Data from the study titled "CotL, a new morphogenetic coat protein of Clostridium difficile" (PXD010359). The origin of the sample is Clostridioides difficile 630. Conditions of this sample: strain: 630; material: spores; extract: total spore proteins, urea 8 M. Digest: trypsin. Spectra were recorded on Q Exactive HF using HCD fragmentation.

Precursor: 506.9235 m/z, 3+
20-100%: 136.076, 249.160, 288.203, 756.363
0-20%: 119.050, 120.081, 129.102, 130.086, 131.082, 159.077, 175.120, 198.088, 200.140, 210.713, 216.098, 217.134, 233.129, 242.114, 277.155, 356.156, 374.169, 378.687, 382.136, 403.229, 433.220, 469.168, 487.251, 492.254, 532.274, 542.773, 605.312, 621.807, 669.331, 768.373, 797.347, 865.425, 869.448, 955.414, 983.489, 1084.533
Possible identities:
1. YISATNISHEDLR [0.99]
Molecular formula: C65H103N19O23; Theoretical neutral mass: 1517.7474 Da; Precursor mass error: +0.8 ppm; Backbone bonds with an ion: 10 of 12; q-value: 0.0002; From protein: Transcriptional regulator, sigma-54-dependent (CD630_04020, Q188I7); Taxon: Clostridioides difficile; Observed mass: 1517.749 Da; Residues whose order the peaks leave open: Y1-I2, S3-A4
Ion assignments: {"131.08": "internal SA-CO", "136.08": "Y immonium", "159.08": "internal SA", "175.12": "y(1)", "198.09": "internal TN-H2O", "216.10": "internal TN", "249.16": "a(2)", "277.16": "b(2)", "288.20": "y(2)", "374.17": "internal SATN", "378.69": "y(6)(2+)", "382.14": "internal HED", "403.23": "y(3)", "469.17": "internal SHED", "492.25": "y(8)(2+)", "532.27": "y(4)", "542.77": "y(9)(2+)", "621.81": "y(11)(2+)", "669.33": "y(5)", "756.36": "y(6)", "869.45": "y(7)", "983.49": "y(8)", "1084.53": "y(9)"}